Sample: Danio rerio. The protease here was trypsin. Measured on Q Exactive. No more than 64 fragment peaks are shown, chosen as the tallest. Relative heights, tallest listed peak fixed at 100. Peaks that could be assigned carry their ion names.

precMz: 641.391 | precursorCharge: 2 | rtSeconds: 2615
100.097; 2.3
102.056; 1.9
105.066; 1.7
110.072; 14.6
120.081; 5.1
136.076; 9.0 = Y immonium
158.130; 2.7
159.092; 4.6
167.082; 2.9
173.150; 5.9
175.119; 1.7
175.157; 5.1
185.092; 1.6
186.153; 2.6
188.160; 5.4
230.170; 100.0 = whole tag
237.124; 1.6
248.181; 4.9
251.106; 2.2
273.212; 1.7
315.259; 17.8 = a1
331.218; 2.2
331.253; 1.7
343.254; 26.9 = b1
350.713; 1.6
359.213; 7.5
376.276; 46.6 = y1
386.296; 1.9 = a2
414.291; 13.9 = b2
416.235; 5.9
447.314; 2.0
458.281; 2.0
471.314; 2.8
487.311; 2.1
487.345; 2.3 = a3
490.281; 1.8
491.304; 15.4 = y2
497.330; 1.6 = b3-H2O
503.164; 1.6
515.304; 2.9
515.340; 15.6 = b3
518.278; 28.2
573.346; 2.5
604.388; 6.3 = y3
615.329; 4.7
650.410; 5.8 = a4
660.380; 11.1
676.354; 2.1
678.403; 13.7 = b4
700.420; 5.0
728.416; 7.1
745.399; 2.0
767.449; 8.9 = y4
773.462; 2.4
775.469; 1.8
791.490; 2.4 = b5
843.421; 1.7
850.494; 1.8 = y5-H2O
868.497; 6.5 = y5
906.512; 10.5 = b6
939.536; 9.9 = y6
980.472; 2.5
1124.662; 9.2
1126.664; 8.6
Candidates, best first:
  [+229.1629]-LATYLDK[+229.1629] [very high]
PTMs: a TMT 6/10/11-plex tag on the N-terminus and a TMT 6/10/11-plex tag on K7; Elemental formula: C54[13C]8H102N10[15N]2O16; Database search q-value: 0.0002; Taxon: Danio rerio; Stretches of unproven order: none